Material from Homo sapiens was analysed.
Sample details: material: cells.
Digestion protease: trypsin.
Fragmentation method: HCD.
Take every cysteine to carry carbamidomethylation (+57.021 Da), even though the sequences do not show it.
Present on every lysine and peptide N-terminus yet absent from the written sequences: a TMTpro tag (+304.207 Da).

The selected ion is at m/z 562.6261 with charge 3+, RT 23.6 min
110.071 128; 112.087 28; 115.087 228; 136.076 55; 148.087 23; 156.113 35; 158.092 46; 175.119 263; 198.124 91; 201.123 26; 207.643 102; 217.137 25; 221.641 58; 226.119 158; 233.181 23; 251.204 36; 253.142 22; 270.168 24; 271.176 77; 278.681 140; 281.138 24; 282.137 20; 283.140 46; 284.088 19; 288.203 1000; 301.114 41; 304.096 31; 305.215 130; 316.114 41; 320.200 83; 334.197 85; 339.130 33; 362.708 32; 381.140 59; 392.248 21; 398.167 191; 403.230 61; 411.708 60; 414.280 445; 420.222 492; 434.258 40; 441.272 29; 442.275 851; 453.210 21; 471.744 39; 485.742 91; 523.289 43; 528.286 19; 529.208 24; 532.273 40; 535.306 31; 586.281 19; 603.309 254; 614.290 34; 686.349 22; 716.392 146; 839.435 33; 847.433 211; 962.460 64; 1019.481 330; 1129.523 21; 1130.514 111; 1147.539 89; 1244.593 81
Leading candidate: HPQGDMIAEDIR, 0.99
Theoretical neutral mass: 1684.8527 Da; Mass error: +2.2 ppm; Explained intensity: 83%; From protein: Periplakin (PPL, O60437); Species: Homo sapiens; Observed mass: 1684.856 Da
Annotation: 110.071 is imm H, 112.087 is imm R-NH3, 158.092 is y1-NH3, 175.119 is y1, 198.124 is internal PQ-CO, 221.641 is b1²⁺, 226.119 is internal PQ, 270.168 is b2²⁺, 271.176 is y2-NH3, 283.140 is internal PQG, 288.203 is y2, 301.114 is internal QGD, 304.096 is internal GDM, 305.215 is cleaved tag, 316.114 is internal AED, 334.197 is b3²⁺, 362.708 is b4²⁺, 398.167 is internal PQGD, 403.230 is y3, 411.708 is b5-NH3²⁺, 414.280 is a1, 420.222 is b5²⁺, 442.275 is b1, 485.742 is b6²⁺, 529.208 is internal PQGDM, 532.273 is y4, 586.281 is y5-NH3, 603.309 is y5, 614.290 is y11-NH3²⁺, 716.392 is y6, 839.435 is b5, 847.433 is y7, 962.460 is y8, 1019.481 is y9, 1129.523 is y10-H2O, 1130.514 is y10-NH3, 1147.539 is y10, 1244.593 is y11